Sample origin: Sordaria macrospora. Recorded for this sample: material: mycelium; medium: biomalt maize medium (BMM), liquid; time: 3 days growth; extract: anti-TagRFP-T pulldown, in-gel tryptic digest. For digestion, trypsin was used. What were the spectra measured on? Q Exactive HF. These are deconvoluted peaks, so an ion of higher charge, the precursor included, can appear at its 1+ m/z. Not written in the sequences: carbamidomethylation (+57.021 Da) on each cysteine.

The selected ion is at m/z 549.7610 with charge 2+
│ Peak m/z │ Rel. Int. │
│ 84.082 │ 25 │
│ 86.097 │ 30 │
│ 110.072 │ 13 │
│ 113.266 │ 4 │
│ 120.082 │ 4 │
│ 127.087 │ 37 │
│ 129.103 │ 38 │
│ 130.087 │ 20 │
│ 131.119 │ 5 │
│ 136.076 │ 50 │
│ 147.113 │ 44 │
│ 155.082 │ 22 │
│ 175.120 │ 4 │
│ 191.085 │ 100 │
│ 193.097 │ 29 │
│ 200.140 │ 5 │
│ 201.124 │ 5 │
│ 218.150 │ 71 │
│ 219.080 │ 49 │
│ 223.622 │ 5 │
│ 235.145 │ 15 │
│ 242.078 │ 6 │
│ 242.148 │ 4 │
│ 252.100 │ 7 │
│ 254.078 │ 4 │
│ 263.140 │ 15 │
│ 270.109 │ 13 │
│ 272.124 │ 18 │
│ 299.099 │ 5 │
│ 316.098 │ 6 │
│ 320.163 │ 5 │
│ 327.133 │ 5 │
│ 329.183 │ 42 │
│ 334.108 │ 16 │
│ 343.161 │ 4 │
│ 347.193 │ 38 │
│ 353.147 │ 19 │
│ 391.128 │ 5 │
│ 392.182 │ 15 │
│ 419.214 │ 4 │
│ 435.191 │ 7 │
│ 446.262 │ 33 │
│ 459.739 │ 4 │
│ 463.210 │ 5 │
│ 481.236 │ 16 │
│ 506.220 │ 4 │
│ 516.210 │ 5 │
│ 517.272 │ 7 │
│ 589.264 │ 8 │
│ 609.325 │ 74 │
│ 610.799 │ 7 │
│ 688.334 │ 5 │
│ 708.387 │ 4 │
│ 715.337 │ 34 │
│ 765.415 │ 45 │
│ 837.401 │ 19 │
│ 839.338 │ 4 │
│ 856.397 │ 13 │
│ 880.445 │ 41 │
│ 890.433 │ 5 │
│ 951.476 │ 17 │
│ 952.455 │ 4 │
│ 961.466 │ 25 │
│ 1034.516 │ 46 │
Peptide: M(ox)ADGVYVEAK 0.99
Mods: oxidation on M1 | Chemical formula: C47H75N11O17S | Share of listed intensity explained: 69% | Cleavages seen: 9 of 9 | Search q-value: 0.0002 | Observed mass: 1097.507 Da | Residues the ladder does not order: none
Ions assigned:
  84.082 imm. K-NH3
  129.103 y1-H2O+
  130.087 y1-NH3+
  136.076 imm. Y
  147.113 y1+
  155.082 b2-CH4SO+
  191.085 a2+
  200.140 y2-H2O+
  201.124 y2-NH3+
  218.150 y2+
  219.080 b2+
  235.145 internal VY-CO
  263.140 internal VY
  270.109 b3-CH4SO+
  272.124 internal DGV
  316.098 b3-H2O+
  320.163 internal GVY
  329.183 y3-H2O+
  334.108 b3+
  343.161 internal ADGV
  347.193 y3+
  391.128 b4+
  392.182 internal YVE
  435.191 internal DGVY
  446.262 y4+
  589.264 b6-CH4SO+
  609.325 y5+
  688.334 b7-CH4SO+
  708.387 y6+
  765.415 y7+
  880.445 y8+
  951.476 y9+